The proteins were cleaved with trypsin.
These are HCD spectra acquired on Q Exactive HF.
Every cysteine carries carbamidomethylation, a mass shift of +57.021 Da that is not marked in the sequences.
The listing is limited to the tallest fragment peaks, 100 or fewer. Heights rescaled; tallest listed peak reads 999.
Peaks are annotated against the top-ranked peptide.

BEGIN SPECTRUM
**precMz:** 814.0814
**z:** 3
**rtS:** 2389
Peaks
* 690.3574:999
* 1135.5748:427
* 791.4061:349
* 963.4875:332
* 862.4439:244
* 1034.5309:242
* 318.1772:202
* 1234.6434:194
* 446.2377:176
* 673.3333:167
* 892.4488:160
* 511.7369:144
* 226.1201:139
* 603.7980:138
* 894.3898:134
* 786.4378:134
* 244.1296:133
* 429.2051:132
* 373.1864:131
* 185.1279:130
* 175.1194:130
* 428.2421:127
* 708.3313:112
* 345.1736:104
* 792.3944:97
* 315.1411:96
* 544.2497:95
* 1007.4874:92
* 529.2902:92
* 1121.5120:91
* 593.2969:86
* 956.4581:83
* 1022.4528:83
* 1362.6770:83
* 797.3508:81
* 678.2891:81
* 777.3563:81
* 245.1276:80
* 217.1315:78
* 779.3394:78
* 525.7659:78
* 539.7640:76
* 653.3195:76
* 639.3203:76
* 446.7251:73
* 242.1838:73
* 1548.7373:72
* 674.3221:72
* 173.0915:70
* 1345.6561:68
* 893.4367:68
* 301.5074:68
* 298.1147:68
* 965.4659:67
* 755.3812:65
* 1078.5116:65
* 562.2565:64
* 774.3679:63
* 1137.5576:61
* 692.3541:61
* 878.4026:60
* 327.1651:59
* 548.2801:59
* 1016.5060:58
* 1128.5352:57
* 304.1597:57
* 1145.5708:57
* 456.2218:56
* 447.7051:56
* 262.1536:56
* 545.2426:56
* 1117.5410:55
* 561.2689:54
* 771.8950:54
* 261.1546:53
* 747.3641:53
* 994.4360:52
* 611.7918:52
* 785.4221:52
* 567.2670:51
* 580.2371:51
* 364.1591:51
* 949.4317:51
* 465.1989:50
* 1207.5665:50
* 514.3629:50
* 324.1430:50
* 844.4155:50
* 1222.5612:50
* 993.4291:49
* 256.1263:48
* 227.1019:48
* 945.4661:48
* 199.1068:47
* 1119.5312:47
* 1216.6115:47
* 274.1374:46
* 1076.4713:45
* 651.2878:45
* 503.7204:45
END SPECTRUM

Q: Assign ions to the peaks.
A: {"y2": 261.1546, "y3": 318.1772, "y4": 446.2377, "y5": 593.2969, "y6": 690.3574, "y7": 791.4061, "y8": 862.4439, "y9": 963.4875, "y10": 1034.5309, "y11": 1135.5748, "y12": 1234.6434, "y13": 1362.6770, "y17^2": 956.4581, "y20^2": 1128.5352, "b2": 185.1279, "b4": 428.2421, "b5": 529.2902, "b7": 755.3812, "b8": 892.4488, "b8^2": 446.7251, "b9": 1078.5116, "b9^2": 539.7640, "b10^2": 603.7980, "y2-NH3": 244.1296, "y4-NH3": 429.2051, "y6-NH3": 673.3333, "y7-NH3": 774.3679, "y8-H2O": 844.4155, "y9-H2O": 945.4661, "y10-H2O": 1016.5060, "y12-H2O": 1216.6115, "y13-NH3": 1345.6561, "y20-H2O^2": 1119.5312, "int TA": 173.0915, "int TP": 199.1068, "int PF-CO": 217.1315, "int PE": 227.1019, "int IK": 242.1838, "int PF": 245.1276, "int TAT-H2O": 256.1263, "int TAT": 274.1374, "int WQ": 315.1411, "int HW": 324.1430, "int KDT-H2O": 327.1651, "int KDT": 345.1736, "int PEH": 364.1591, "int PFQ": 373.1864, "int PFQGN": 544.2497}

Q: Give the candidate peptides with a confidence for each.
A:
1. AIKDTPEHWQVTATATPFQGNK [0.99]

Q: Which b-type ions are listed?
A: b2, b4, b5, b7, b8, b9 and b10.